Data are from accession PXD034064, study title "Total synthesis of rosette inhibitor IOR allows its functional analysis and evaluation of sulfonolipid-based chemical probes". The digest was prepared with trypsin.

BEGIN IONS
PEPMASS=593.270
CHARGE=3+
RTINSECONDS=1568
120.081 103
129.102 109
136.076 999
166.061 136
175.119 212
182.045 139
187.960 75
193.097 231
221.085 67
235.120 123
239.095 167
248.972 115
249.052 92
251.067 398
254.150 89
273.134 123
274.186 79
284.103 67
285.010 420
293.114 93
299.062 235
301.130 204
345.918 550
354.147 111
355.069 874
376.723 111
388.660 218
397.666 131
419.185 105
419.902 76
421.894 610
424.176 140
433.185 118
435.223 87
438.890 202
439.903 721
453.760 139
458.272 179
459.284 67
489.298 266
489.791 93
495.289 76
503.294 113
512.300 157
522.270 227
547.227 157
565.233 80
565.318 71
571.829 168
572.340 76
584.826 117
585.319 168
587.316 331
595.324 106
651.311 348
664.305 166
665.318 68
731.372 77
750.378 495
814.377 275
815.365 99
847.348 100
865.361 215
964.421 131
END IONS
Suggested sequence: YHPHGDSAVYETM(+15.99)VR (confidence 99%)
Modified residues: oxidation on M13
Molecular formula: C77H112N22O25S
Calculated monoisotopic mass: 1776.7890 Da
Cleavages seen: 9 of 14
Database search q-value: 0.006
Organism: Echinicola pacifica
Order taken from the database: Y1-H2, P3-D6, T12-M13
Labelled peaks:
mz,ion
136.076,imm Y
175.119,y1
273.134,a2
274.186,y2
301.130,b2
354.147,b6++
388.660,b7-H2O++
397.666,b7++
424.176,b8-H2O++
433.185,b8++
458.272,y4-CH4SO
522.270,y4
565.233,int PHGDSA
587.316,y5-CH4SO
651.311,y5
750.378,y6-CH4SO
814.377,y6
847.348,b8-H2O
865.361,b8
964.421,b9